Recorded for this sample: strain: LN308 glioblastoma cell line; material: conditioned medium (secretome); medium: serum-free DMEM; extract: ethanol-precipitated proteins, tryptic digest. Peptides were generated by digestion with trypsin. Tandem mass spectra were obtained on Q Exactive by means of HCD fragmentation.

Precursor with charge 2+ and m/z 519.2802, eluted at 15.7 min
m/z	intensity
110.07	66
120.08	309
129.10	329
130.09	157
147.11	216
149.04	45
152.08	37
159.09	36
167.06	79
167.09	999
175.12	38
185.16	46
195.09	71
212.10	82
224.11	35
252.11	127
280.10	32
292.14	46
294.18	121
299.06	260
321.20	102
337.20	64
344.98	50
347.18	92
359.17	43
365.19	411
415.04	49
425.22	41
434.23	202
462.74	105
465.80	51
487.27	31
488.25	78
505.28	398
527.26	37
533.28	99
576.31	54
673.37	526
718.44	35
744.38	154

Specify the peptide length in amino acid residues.
Residues: 9.

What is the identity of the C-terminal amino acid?
Lysine, written K.

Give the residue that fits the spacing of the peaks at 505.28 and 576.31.
The peaks are 71.03 apart, matching alanine (A) with residue mass 71.04.

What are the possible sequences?
IGH[Carbamidomethyl]PAPNFK
Conf.: 85%
Other contenders: -

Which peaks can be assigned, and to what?
* 673.37 = y(6)
* 365.19 = b(3)
* 505.28 = y(4)
* 129.10 = y(1)-H2O
* 120.08 = imm F
* 147.11 = y(1)
* 434.23 = y(7) 2+
* 130.09 = y(1)-NH3
* 744.38 = b(7)
* 252.11 = internal GH[Carbamidomethyl]
* 294.18 = y(2)
* 462.74 = y(8) 2+
* 533.28 = b(5)
* 347.18 = b(3)-H2O
* 212.10 = internal PN
* 488.25 = y(4)-NH3
* 110.07 = imm H
* 337.20 = a(3)
* 576.31 = y(5)
* 292.14 = internal H[Carbamidomethyl]P
* 359.17 = internal PNF
* 527.26 = internal PAPNF
* 224.11 = internal GH[Carbamidomethyl]-CO
* 487.27 = y(4)-H2O

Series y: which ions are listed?
y1, y2, y4, y5, y6, y7 and y8.

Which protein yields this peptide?
Peroxiredoxin-1 (PRDX1, Q06830), residues 8 to 16.

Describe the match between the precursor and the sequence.
By calculation the m/z is 519.2800, which means an error of +0.4 ppm.